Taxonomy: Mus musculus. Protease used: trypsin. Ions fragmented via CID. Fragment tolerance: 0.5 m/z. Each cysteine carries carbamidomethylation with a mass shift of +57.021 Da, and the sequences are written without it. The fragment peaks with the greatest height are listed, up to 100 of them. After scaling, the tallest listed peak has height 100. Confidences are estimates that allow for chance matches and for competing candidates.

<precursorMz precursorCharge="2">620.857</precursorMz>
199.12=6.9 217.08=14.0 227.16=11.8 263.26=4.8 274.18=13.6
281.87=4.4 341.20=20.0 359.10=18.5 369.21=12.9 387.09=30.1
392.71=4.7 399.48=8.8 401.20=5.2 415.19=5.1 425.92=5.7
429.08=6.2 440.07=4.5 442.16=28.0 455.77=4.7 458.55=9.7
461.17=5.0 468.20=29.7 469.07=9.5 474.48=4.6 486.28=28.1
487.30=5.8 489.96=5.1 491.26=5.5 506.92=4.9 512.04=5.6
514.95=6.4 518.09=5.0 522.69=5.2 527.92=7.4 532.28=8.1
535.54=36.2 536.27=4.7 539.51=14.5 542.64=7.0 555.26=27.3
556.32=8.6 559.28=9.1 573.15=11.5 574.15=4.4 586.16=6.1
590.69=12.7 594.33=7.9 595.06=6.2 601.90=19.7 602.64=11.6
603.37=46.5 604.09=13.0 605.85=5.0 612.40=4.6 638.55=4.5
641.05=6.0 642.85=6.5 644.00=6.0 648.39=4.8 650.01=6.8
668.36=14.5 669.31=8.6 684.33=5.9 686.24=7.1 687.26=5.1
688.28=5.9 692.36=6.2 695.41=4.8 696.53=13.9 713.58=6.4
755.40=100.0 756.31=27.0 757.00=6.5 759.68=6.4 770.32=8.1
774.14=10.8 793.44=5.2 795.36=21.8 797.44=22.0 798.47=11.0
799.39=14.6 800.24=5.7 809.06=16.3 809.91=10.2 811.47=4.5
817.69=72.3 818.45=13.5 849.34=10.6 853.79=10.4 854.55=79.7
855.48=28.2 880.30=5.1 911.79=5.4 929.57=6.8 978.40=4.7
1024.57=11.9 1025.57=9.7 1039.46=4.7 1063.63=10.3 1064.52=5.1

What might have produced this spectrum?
{"TDGLVSLLTTSK[Label:13C(6)]": "99%"}

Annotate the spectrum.
y7 755.40
y8 854.55
b4 387.09
b5-H2O 468.20
y8 13C 855.48
b5 486.28
y4 442.16
y5 555.26
y7 13C 756.31
y3 341.20
a4 359.10
b8 799.39
y6 668.36
b2 217.08
b3 274.18
b4-H2O or y7-H2O++ 369.21
y10 1024.57
b6 573.15
y10 13C 1025.57
b5-H2O 13C 469.07
y5 13C 556.32
b7 686.24
b2-H2O 199.12
b5 13C 487.30
b8 13C 800.24
b6 13C 574.15

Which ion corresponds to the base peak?
m/z 755.40 is due to y7, that is, the last 7 residues (SLLTTSK), charge 1+.

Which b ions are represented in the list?
b2, b3, b4, b5, b6, b7 and b8.

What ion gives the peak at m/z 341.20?
The signal at m/z 341.20 corresponds to y3, namely the last 3 residues (TSK), charge 1+.